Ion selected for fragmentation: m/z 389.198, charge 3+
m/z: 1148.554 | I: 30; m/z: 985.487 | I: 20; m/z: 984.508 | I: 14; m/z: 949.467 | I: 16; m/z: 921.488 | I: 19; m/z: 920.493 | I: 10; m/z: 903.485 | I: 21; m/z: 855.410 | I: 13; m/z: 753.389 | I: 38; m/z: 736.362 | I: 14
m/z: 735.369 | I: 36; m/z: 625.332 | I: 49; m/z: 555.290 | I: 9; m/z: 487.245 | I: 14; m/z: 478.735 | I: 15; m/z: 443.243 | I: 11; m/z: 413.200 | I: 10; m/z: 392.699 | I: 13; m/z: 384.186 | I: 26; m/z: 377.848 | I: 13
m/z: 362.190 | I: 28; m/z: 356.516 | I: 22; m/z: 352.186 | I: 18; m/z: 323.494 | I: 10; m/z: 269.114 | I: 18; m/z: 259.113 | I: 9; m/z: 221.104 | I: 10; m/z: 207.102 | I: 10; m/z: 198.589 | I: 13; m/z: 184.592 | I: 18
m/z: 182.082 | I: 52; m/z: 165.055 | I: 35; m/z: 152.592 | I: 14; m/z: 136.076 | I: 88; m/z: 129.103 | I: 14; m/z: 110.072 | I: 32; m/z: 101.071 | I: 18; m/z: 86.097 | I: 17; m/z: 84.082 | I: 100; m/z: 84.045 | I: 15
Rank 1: KM(+15.99)HQSRISY
Estimated confidence: firm, 99%
Modified residues: oxidation on M2 | Elemental formula: C49H80N16O15S | Calculated mass: 1164.5710 Da | Share of listed intensity explained: 57% | Bonds covered: 5 of 8 | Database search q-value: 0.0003 | Order taken from the database: K1-H3, S5-R6
Interpreted peaks:
84.045 immonium Q-NH3
84.082 immonium K-NH3
86.097 immonium L/I
101.071 immonium Q
110.072 immonium H
136.076 immonium Y
182.082 y1
198.589 b3-NH3²⁺
207.102 b3²⁺
259.113 b2-NH3
269.114 y2
384.186 b6-NH3²⁺
392.699 b6²⁺
413.200 b3
625.332 y5
736.362 y6-NH3
753.389 y6
984.508 b8

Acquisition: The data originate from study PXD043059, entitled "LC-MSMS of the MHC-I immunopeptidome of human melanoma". Organism: Homo sapiens. Data were acquired on peptides that had not been treated with a protease. For these measurements the instrument was orbitrap.